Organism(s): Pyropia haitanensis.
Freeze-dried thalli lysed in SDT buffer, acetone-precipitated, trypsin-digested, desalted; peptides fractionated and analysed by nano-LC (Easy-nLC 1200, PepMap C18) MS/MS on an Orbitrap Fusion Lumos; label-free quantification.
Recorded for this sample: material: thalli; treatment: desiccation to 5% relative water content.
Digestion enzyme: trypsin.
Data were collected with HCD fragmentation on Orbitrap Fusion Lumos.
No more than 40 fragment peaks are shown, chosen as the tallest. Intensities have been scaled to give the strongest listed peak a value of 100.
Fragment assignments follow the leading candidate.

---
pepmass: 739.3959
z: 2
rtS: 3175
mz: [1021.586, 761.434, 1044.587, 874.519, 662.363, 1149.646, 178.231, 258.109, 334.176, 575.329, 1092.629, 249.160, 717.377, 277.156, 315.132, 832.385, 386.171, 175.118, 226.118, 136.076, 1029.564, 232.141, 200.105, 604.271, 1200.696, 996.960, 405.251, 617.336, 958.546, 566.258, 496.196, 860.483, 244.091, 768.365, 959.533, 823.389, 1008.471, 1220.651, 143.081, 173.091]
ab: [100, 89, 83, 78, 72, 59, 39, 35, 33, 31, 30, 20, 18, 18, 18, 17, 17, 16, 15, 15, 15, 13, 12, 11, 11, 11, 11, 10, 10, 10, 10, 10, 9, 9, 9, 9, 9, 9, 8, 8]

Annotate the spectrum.
y1 +R (175.118), y2 +G (232.141), y5 +PFV (575.329), y6 +S (662.363), y7 +V (761.434), y8 +L (874.519), y9 +F (1021.586), y10 +A (1092.629), y11 +G (1149.646), b2 +AA (143.081), b3 +D (258.109), b5 +AG (386.171), b7 +AF (604.271), AGA internal (200.105), DAG internal (244.091), ADAG internal (315.132)

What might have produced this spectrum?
{"AADAGAFLVSPFVGR": 0.99}

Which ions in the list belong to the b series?
b2, b3, b5 and b7.